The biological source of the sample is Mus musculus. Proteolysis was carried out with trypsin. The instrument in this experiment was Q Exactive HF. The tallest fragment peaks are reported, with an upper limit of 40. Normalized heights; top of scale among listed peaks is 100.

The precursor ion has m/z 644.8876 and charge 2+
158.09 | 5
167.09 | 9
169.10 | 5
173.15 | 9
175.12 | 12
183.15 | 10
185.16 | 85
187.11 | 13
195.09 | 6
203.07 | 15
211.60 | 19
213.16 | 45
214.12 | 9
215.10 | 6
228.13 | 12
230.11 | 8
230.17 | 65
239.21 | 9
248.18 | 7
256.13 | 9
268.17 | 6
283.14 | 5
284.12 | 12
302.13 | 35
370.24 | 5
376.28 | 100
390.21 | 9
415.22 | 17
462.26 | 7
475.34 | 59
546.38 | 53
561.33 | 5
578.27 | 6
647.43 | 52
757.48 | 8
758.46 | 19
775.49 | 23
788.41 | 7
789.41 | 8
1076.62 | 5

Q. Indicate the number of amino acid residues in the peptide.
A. The peptide is 10 residues long.

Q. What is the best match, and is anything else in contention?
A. LVSDVQTAVK(tmt)
How sure: 0.99

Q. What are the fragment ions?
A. {"376.28": "y1", "185.16": "a2", "230.17": "intact tag", "475.34": "y2", "546.38": "y3", "647.43": "y4", "213.16": "b2", "302.13": "int. VSD", "775.49": "y5", "758.46": "y5-NH3", "415.22": "b4", "203.07": "int. SD", "187.11": "int. VS", "228.13": "int. VQ", "284.12": "int. VSD-H2O", "757.48": "y5-H2O", "230.11": "int. QT", "215.10": "int. DV", "1076.62": "y8", "169.10": "int. VS-H2O"}